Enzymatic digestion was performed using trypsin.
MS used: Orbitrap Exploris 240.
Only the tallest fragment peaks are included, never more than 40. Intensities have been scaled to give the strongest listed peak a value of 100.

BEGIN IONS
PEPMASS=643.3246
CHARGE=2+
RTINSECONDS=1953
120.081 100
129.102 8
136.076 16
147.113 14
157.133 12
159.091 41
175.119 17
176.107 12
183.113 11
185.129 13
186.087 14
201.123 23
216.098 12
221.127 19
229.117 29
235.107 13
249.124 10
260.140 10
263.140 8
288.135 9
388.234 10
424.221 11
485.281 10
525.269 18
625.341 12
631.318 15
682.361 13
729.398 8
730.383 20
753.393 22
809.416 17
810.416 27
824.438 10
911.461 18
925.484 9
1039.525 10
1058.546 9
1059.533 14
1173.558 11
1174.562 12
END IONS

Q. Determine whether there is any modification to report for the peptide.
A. Negative.

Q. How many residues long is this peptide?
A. The peptide is 11 residues long.

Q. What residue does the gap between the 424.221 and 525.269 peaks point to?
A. Gap 101.048: threonine (T), residue mass 101.048.

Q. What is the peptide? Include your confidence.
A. IDFTGQVTNYK, 0.99

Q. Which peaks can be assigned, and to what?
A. 120.081 -> immonium F; 129.102 -> y1-H2O; 136.076 -> immonium Y; 147.113 -> y1; 201.123 -> a2; 229.117 -> b2; 424.221 -> y3; 525.269 -> y4; 809.416 -> y7; 1039.525 -> y9-H2O

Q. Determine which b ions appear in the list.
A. b2.

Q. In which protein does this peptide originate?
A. GDSL esterase lipase At5g45670-like (OLEA9_A086716, A0A8S0P6S0), residues 131 to 141.

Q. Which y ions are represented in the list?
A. y1, y3, y4 and y7.